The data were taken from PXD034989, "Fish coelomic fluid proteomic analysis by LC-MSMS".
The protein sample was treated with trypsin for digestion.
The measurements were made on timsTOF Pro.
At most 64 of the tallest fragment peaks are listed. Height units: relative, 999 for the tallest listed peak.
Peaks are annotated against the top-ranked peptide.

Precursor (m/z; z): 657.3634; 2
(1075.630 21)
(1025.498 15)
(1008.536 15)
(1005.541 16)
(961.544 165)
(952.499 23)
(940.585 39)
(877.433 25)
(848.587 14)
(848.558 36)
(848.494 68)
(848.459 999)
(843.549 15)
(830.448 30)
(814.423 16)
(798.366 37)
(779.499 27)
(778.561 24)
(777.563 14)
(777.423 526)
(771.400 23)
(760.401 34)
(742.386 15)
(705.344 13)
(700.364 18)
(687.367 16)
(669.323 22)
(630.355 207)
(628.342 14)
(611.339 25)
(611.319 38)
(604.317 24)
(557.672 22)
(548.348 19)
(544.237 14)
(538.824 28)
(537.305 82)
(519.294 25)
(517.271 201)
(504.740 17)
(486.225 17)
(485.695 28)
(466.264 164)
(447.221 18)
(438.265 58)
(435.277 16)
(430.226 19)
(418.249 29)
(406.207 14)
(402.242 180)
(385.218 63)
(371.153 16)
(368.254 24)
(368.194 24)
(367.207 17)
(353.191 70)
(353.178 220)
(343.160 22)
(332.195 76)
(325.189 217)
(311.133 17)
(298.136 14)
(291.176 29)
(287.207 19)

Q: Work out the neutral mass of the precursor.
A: 1312.712 Da, i.e. (m/z − 1.00728) × 2.

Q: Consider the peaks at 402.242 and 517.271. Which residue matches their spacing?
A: Observed difference: 115.029. Matching residue: aspartate (D). Residue mass: 115.027.

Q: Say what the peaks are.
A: 402.24: y3+ | 517.27: y4+ | 630.36: y5+ | 777.42: y6+ | 848.46: y7+ | 961.54: y8+ | 353.18: b3+ | 466.26: b4+ | 537.31: b5+ | 385.22: y3-NH3+ | 760.40: y6-NH3+ | 830.45: y7-H2O+ | 519.29: b5-H2O+ | 325.19: a3+ | 332.20: int(IAF) | 343.16: int(DQV) | 447.22: int(AFID)

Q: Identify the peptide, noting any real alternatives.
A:
#1 (-17.03)-QQIIAFIDQVR, 99%

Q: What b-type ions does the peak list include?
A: b3, b4 and b5.

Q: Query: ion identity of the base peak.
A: The ion observed at m/z 848.459 is y7+. It represents the last 7 residues (AFIDQVR), charge 1+.